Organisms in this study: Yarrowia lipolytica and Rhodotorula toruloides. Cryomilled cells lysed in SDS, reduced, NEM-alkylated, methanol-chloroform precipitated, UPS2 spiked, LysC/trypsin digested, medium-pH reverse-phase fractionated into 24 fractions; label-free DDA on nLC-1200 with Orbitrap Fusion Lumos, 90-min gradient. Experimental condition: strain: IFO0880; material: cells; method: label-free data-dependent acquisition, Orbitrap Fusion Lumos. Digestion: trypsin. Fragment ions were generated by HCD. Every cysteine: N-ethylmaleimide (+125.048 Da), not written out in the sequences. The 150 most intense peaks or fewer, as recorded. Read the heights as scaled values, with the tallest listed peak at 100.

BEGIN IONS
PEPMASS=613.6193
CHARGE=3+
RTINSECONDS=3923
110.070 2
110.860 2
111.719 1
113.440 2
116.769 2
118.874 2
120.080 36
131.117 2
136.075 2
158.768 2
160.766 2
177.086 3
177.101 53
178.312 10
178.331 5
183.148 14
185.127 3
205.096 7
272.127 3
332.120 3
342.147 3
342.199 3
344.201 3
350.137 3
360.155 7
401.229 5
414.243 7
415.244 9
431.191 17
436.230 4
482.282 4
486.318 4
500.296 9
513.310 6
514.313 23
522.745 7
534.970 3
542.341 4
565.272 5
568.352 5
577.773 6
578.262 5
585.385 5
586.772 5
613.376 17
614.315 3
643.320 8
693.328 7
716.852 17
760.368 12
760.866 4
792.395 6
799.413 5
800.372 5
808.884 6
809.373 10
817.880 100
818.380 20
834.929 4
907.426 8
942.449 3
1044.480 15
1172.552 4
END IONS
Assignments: 436.230: y3+ +FNR; 565.272: y4+ +E; 693.328: y5+ +Q; 792.395: y6+ +V; 907.426: y7+ +D; 1044.480: y8+ +H; 522.745: y8++; 1172.552: y9+ +Q; 586.772: y9++; 643.320: y10++ +L; 716.852: y11++ +F; 760.368: y12++ +S; 817.880: y13++ +D; 205.096: b2+ +GF; 577.773: y9-H2O++; 578.262: y9-NH3++; 808.884: y13-H2O++; 809.373: y13-NH3++; 177.101: a2+; 350.137: int(FDS); 110.070: immonium H; 120.080: immonium F; 760.866: y12++ 13C; 818.380: y13++ 13C
Ranking:
  GFDSFLQHDVQEFNR (99%)
PTMs: none | Calculated monoisotopic mass: 1837.8384 Da | Error: -1.2 ppm | Bond coverage: 11 of 14 | Measured neutral mass: 1837.836 Da | Order taken from the database: G1-F2, F13-R15